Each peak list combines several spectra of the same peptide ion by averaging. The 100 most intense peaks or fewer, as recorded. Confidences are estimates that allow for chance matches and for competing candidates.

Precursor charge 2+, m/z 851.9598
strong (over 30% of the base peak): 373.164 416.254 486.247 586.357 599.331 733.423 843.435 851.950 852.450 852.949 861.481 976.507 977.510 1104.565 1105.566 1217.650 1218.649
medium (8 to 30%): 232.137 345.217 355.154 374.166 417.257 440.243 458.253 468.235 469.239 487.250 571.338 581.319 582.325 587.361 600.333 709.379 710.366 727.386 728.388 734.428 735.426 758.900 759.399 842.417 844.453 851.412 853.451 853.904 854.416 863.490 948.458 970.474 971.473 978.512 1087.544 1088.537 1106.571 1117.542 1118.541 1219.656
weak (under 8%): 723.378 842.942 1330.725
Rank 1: SVADLLQDQFGLALGR
Conf.: secure
Runners-up: none in contention
Modified residues: none
Formula: C75H123N21O24
Theoretical neutral mass: 1701.9050 Da
Explained intensity: 95%
Protein match: DNA-directed RNA polymerase subunit beta (rpoB, P16023)
Location: 316-331
Organism: Zea mays
Residues the ladder does not order: S1-V2, G11-L12, G15-R16
Peak identities: y2 = 232.137; y3 = 345.217; b4-H2O = 355.154; b4 = 373.164; b4 13C = 374.166; y4 = 416.254; y4 13C = 417.257; a5 = 458.253; b5-H2O = 468.235; b5-H2O 13C = 469.239; b5 = 486.247; b5 13C = 487.250; a6 = 571.338; b6-H2O = 581.319; b6-H2O 13C = 582.325; y6 = 586.357; y6 13C = 587.361; b6 = 599.331; b6 13C = 600.333; b7-H2O = 709.379; b7-NH3 = 710.366; y13(2+) = 723.378; b7 = 727.386; b7 13C = 728.388; y7 = 733.423; y7 13C = 734.428; y7 13C2 = 735.426; y14(2+) = 758.900; y14(2+) 13C = 759.399; b8 = 842.417; precursor-H2O(2+) = 842.942; precursor-NH3(2+) = 843.435; y8-NH3 = 844.453; precursor(2+) = 851.950; precursor(2+) 13C = 852.450; precursor(2+) 13C2 = 852.949; precursor(2+) 13C3 = 853.451; y8 = 861.481; b9 = 970.474; b9 13C = 971.473; y9 = 976.507; y9 13C = 977.510; y9 13C2 = 978.512; y10-NH3 = 1087.544; y10-NH3 13C = 1088.537; y10 = 1104.565; y10 13C = 1105.566; y10 13C2 = 1106.571; b10 = 1117.542; b10 13C = 1118.541; y11 = 1217.650; y11 13C = 1218.649; y11 13C2 = 1219.656; y12 = 1330.725

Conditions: The sample was obtained from Zea mays. The fragmentation method was CID.